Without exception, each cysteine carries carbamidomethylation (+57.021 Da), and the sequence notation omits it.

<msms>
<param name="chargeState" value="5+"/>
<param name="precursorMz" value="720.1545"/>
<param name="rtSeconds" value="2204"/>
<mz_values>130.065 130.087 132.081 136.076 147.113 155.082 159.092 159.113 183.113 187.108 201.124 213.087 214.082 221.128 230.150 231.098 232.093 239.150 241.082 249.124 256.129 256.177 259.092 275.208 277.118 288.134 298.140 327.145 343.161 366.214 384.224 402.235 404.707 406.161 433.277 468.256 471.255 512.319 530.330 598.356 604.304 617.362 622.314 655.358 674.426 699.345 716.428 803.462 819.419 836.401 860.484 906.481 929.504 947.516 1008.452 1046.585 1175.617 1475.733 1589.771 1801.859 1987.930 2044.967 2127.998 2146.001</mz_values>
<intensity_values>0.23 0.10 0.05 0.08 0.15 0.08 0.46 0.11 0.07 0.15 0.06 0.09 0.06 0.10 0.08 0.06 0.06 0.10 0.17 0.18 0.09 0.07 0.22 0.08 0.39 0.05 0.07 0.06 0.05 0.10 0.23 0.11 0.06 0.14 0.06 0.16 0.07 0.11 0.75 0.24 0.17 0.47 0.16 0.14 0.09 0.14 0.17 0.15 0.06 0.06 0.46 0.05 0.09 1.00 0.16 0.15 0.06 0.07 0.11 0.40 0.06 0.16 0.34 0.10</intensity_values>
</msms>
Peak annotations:
947.516	y10
530.330	y5
617.362	y6
860.484	y9
159.092	Imm-W
1801.859	b17
277.118	int FE
2127.998	b20-H2O
384.224	int PGTK
259.092	int EE
249.124	int TF
716.428	y7
241.082	int EE-H2O
1008.452	b10
468.256	b4
2044.967	b19
803.462	y8
1046.585	y11
187.108	int VS
147.113	y1
699.345	b7
406.161	int FEE
1589.771	b15
159.113	int VS-CO
512.319	y5-H2O
402.235	y8++
130.087	y1-NH3
221.128	int TF-CO
239.150	b2-NH3
2146.001	b20
213.087	int PD
929.504	y10-H2O
256.129	int PGT
275.208	y2
155.082	int PG
230.150	int TK
256.177	b2
1475.733	b14
1987.930	b18
231.098	int EE-CO
214.082	int SSG-H2O
232.093	int SSG
1175.617	y12
836.401	b8
433.277	y4
343.161	int SPGT
Candidate: VRPDSSGHGN[Deamidated]TRPINPDWGTFEEVSGSVSPGTKK - fairly confident, 95%
Modified residues: deamidation on N10
Formula: C154H238N46O54
Monoisotopic mass: 3595.7292 Da
Intensity explained: 82%
Bond coverage: 22 of 33
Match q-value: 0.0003
Neutral mass: 3595.736 Da

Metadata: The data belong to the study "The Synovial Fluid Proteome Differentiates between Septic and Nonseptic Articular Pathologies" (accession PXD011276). Organism(s): Equus caballus. The study profiles the equine synovial fluid proteome to find protein markers that separate septic from non-septic joint disease, and osteoarthritis from osteochondrosis. Synovial fluid from clinically diagnosed horses and from healthy abattoir joints was compared by label-free quantitative proteomics. The runs here cover the healthy, osteoarthritis and osteochondrosis groups. Sample conditions: material: synovial fluid; health: osteoarthritis; extract: ProteoMiner low-abundance protein enrichment, on-bead tryptic digest. Digestion: trypsin. The mass spectrometer used for acquisition was Q Exactive.